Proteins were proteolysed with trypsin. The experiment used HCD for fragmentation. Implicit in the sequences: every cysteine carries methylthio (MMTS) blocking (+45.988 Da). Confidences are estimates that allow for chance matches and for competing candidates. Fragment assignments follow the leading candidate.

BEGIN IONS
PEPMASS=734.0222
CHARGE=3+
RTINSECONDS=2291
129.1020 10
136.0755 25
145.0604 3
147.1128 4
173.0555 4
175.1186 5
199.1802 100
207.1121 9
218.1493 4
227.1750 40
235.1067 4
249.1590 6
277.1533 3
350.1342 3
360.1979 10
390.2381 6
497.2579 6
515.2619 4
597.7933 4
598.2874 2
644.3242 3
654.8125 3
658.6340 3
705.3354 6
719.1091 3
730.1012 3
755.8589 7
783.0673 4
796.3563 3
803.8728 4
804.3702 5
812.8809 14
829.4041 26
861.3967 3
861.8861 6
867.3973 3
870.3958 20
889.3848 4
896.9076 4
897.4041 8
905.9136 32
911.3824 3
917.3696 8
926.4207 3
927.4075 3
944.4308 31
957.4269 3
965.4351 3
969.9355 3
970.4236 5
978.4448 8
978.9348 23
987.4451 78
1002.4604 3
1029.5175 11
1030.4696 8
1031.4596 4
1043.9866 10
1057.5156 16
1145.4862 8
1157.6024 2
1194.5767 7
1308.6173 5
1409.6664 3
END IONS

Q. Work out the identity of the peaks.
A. y1+ 175.1186, y3+ 360.1979, y4+ 497.2579, y5+ 644.3242, y7+ 829.4041, y8+ 944.4308, y9+ 1057.5156, y10+ 1194.5767, y10++ 597.7933, y11+ 1308.6173, y11++ 654.8125, y12+ 1409.6664, y12++ 705.3354, y13++ 755.8589, y14++ 812.8809, y15++ 870.3958, y16++ 905.9136, y17++ 987.4451, y17+++ 658.6340, y18++ 1043.9866, b2+ 227.1750, b3+ 390.2381, y8-H2O+ 926.4207, y8-NH3+ 927.4075, y14-H2O++ 803.8728, y14-NH3++ 804.3702, y15-H2O++ 861.3967, y15-NH3++ 861.8861, y16-H2O++ 896.9076, y16-NH3++ 897.4041, y17-H2O++ 978.4448, y17-NH3++ 978.9348, a2+ 199.1802, int. DG-CO 145.0604, int. DG 173.0555, int. YA-CO 207.1121, int. YA 235.1067, int. IY-CO 249.1590, int. IY 277.1533, int. YAD 350.1342, Imm-Y 136.0755

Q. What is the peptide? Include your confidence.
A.
  IIYADNTTNHLDGQFHGQR | 0.99